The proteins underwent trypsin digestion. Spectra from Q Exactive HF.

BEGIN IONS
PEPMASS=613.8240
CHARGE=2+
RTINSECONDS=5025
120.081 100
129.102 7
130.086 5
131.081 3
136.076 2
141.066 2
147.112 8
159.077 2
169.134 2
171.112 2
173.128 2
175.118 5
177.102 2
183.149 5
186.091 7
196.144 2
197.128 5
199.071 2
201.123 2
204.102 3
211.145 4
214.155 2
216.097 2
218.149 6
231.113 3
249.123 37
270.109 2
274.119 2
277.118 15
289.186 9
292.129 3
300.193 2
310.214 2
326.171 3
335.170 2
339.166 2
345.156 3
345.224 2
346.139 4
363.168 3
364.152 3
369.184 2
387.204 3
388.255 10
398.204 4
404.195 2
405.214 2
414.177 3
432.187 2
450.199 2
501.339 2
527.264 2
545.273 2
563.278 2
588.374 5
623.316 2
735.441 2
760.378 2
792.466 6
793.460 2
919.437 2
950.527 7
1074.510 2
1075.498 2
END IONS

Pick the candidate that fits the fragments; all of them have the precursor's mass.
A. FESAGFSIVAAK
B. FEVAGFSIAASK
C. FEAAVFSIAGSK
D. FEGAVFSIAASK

Answer: A

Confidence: 99%
Marked peaks: 120.081 = F immonium | 249.123 = a2 | 277.118 = b2 | 388.255 = y4 | 289.186 = y3 | 147.112 = y1 | 129.102 = y1-H2O | 950.527 = y10 | 792.466 = y8 | 218.149 = y2 | 588.374 = y6 | 130.086 = y1-NH3 | 346.139 = b3-H2O | 292.129 = internal GFS | 131.081 = internal SA-CO | 364.152 = b3 | 363.168 = internal SAGF | 735.441 = y7 | 501.339 = y5 | 216.097 = internal SAG | 159.077 = internal SA | 201.123 = y2-NH3 | 300.193 = internal SIV | 274.119 = internal GFS-H2O | 405.214 = internal GFSI | 141.066 = internal SA-H2O | 171.112 = internal VA